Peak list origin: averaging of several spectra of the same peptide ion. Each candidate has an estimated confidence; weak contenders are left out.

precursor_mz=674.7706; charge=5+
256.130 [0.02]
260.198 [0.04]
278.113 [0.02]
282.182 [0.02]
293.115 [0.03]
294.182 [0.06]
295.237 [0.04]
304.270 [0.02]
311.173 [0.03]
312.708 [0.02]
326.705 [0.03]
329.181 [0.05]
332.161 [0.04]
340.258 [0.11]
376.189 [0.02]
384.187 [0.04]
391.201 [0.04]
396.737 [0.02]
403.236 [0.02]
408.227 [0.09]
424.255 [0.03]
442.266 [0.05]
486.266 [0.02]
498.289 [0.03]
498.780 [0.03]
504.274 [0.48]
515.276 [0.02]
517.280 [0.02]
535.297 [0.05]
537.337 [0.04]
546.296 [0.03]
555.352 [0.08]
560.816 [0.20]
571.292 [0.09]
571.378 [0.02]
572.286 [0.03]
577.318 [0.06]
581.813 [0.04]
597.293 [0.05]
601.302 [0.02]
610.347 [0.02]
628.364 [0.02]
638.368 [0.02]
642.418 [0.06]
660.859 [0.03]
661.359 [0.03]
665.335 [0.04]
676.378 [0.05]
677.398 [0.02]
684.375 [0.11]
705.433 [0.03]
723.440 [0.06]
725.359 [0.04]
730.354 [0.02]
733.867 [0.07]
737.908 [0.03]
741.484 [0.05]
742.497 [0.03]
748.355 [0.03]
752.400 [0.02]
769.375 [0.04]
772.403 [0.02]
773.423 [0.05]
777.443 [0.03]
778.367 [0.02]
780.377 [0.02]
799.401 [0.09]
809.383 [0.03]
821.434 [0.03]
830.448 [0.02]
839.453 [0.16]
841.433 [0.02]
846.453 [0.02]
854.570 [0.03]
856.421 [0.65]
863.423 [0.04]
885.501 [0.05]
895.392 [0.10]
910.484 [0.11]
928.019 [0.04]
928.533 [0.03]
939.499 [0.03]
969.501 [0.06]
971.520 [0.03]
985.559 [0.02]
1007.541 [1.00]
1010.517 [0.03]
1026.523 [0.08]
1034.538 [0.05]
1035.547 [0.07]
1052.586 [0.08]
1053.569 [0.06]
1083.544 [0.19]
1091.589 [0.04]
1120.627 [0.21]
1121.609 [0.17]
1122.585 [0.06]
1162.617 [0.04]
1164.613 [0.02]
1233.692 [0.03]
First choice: FARLAN(+0.98)TGPLQGPEAVPM(+15.99)RILLPAYVTSELK (confidence 85%)
Mods: deamidation on N6 and oxidation on M18 | Calculated mass: 3368.8166 Da | Explained intensity: 38% | Backbone bonds with an ion: 8 of 30 | Source protein: Flagellar biosynthetic protein FliP (fliP, P0AC05) | Location: 150-180 | Organism: Escherichia coli | Stretches of unproven order: F1-I20, T27-E29, L30-K31
Fragment annotation:
ion	m/z
y2 +LK	260.198
y5 +TSE	577.318
y6 +V	676.378
y7 +Y	839.453
y8 +A	910.484
y9 +P	1007.541
y9^2	504.274
y10 +L	1120.627
y10^2	560.816
y11 +L	1233.692
y7-H2O	821.434
y20-H2O^2	1091.589
TGP internal	256.130
LPA internal	282.182
PAY internal	332.161
ILL internal	340.258

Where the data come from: The biological source of the sample is Escherichia coli. The data were collected using HCD fragmentation.